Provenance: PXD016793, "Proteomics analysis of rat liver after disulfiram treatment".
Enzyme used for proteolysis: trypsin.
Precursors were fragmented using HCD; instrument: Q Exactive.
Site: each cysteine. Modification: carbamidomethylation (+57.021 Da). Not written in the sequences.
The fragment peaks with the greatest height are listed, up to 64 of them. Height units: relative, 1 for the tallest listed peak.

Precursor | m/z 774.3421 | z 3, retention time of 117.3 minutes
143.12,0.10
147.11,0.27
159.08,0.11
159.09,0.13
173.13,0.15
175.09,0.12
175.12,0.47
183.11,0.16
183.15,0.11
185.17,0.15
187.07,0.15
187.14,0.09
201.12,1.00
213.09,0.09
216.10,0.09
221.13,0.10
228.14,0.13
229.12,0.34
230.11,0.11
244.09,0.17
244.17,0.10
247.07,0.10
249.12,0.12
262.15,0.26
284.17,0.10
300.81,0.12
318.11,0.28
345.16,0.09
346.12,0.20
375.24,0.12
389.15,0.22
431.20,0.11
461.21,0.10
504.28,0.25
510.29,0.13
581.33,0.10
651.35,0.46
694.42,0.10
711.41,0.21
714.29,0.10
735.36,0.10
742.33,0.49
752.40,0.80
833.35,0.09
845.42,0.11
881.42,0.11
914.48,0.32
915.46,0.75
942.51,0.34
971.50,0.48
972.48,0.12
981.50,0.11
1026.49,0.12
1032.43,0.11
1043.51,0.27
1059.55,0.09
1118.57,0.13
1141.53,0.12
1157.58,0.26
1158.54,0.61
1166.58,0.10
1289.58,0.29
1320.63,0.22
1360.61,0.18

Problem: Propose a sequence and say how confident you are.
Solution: DLCGQSATQAMDQYTFELSR (very strong, 99%)

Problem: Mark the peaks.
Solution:
internal SA 159.08
y1 175.12
a2 201.12
internal QS 216.10
internal TF-CO 221.13
b2 229.12
internal TQ 230.11
internal DQ 244.09
internal MD 247.07
internal TF 249.12
y2 262.15
internal AMD 318.11
internal CGQ 346.12
y3 375.24
b3 389.15
y4 504.28
y5 651.35
b7-H2O 714.29
y6-NH3 735.36
y6 752.40
b8 833.35
y7 915.46
y8-NH3 1026.49
b10 1032.43
y8 1043.51
y9-NH3 1141.53
y9 1158.54
y10 1289.58
y11 1360.61

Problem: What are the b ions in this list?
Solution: b2, b3, b8 and b10.

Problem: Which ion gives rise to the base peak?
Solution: m/z 201.12 = a2; the first 2 residues (DL), charge 1+, minus CO.

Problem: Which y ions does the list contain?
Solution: y1, y2, y3, y4, y5, y6, y7, y8, y9, y10 and y11.

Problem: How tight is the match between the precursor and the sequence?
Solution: Error -2.4 ppm vs. calculated m/z 774.3439.